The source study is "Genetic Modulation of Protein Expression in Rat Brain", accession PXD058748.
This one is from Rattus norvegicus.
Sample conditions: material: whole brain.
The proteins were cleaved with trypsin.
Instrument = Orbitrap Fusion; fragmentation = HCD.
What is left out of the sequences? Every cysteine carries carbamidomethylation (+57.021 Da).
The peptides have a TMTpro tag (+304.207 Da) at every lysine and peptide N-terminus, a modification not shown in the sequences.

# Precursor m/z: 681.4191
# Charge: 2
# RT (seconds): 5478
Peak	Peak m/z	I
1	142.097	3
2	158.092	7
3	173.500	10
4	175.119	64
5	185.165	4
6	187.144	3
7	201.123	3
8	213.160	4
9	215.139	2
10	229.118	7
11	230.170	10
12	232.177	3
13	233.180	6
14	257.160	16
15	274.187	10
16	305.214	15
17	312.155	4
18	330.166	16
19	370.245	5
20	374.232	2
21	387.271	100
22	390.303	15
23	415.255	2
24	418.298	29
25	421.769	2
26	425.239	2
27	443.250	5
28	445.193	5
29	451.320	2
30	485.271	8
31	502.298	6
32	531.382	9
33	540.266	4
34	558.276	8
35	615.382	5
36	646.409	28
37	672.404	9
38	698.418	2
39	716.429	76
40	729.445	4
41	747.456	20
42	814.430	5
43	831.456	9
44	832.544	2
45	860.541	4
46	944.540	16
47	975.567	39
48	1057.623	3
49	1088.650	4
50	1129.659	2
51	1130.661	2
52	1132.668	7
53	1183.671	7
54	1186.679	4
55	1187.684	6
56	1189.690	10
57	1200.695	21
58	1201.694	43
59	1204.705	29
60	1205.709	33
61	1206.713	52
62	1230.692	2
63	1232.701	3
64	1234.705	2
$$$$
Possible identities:
1. ILDTIDIVR	very high
Mods: only the fixed ones
Calculated mass: 1360.8251 Da
Cleavages seen: 8 of 8
Source protein: Membrane-associated phosphatidylinositol transfer protein 1 (Pitpnm1, Q5U2N3)
Taxon: Rattus norvegicus
Explained peaks: 387.27 y(3)+; 716.43 y(6)+; 175.12 y(1)+; 975.57 b(6)+; 418.30 b(1)+; 646.41 b(3)+; 747.46 b(4)+; 944.54 y(8)+; 257.16 y(2)-NH3+; 330.17 int. LDT; 390.30 a(1)+; 305.21 cleaved tag; 274.19 y(2)+; 831.46 y(7)+; 531.38 b(2)+; 485.27 y(4)-NH3+; 229.12 int. LD; 158.09 y(1)-NH3+; 502.30 y(4)+; 445.19 int. DTID; 615.38 y(5)+; 814.43 y(7)-NH3+; 443.25 int. LDTI; 370.25 y(3)-NH3+; 729.45 b(4)-H2O+; 1088.65 b(7)+; 213.16 int. IV; 185.17 int. IV-CO; 312.16 int. LDT-H2O; 860.54 b(5)+; 201.12 int. LD-CO; 187.14 int. TI-CO; 698.42 y(6)-H2O+; 215.14 int. TI; 832.54 a(5)+